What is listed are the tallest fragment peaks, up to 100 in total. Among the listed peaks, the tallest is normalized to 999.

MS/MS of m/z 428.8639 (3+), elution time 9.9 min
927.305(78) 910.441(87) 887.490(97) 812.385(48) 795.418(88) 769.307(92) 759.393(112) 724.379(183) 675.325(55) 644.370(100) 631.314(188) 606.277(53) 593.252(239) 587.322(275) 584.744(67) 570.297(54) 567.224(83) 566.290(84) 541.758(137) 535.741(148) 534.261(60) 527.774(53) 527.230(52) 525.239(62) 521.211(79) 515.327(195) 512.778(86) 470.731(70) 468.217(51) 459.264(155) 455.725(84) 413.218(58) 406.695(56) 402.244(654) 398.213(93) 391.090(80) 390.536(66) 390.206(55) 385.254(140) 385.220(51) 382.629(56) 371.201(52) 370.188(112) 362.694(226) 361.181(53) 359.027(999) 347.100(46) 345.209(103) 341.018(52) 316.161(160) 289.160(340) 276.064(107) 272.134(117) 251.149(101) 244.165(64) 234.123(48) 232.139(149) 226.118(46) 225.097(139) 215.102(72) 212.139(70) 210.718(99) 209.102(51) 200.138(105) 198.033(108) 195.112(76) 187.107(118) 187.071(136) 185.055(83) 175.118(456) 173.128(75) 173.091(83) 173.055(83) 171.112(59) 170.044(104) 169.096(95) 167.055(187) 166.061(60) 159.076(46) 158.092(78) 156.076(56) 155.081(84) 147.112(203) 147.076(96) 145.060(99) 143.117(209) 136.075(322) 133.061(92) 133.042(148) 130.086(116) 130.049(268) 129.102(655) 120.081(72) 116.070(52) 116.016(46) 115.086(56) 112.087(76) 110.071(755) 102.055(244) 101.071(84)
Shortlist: {"VDC[Carbamidomethyl]DAHQNIGR": "high"}
Chemical formula: C50H81N19O19S | Theoretical neutral mass: 1283.5677 Da | Mass error: +1.7 ppm | Intensity explained: 28% | Backbone bonds with an ion: 9 of 10 | Precursor neutral mass: 1283.570 Da
Fragment annotation: 175.118 y1, 232.139 y2, 459.264 y4, 587.322 y5, 724.379 y6, 362.694 y6^2+, 795.418 y7, 398.213 y7^2+, 910.441 y8, 455.725 y8^2+, 535.741 y9^2+, 593.252 y10^2+, 215.102 b2, 158.092 y1-17, 570.297 y5-17, 584.744 y10-17^2+, 187.107 a2, 347.100 internal C[Carbamidomethyl]DA, 391.090 internal DC[Carbamidomethyl]D, 101.071 Imm-Q, 110.071 Imm-H, 112.087 Imm-R-17, 133.042 Imm-C(cam)

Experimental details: organism=Actinia fragacea. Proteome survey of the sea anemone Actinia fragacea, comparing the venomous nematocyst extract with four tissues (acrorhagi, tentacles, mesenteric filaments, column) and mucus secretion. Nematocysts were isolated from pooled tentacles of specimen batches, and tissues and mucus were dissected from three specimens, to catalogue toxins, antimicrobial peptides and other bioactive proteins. Sample details: extract: SDT buffer protein extract, trypsin digest. The protease here was trypsin. The instrument used was Q Exactive HF.